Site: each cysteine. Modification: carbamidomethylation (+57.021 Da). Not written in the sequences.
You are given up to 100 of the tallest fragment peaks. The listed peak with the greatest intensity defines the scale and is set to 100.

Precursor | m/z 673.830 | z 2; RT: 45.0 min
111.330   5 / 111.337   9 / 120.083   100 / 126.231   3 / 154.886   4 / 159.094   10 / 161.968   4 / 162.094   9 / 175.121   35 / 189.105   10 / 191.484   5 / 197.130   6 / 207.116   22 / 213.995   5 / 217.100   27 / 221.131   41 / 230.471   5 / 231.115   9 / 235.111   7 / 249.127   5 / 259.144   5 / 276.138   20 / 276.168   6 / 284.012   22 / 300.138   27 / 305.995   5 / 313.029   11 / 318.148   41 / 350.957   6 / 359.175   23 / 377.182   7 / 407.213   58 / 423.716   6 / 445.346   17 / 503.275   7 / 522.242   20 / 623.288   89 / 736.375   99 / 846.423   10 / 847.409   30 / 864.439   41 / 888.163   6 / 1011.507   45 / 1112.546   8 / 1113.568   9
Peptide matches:
#1 FSTFQITDMTR	99%
PTMs: none
Formula: C59H91N15O19S
Calculated mass: 1345.6336 Da
Share of listed intensity explained: 77%
Source protein: SH2 domain-containing protein 2A (SH2D2A, Q9NP31)
Residues: 21-31
Species: Homo sapiens
Matched peaks: imm F at 120.083, y6+ at 736.375, y5+ at 623.288, y3+ at 407.213, y8+ at 1011.507, b3-H2O+ at 318.148, int. TF-CO at 221.131, y7+ at 864.439, y1+ at 175.121, y7-NH3+ at 847.409, b2-H2O+ at 217.100, a2+ at 207.116, int. FQ at 276.138, y4+ at 522.242, y7-H2O+ at 846.423, int. TF-H2O at 231.115, y9+ at 1112.546, b2+ at 235.111, y2+ at 276.168, y7-H2O++ at 423.716, y2-NH3+ at 259.144, int. TF at 249.127

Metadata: The biological material was derived from Homo sapiens. Precursor fragmentation: HCD.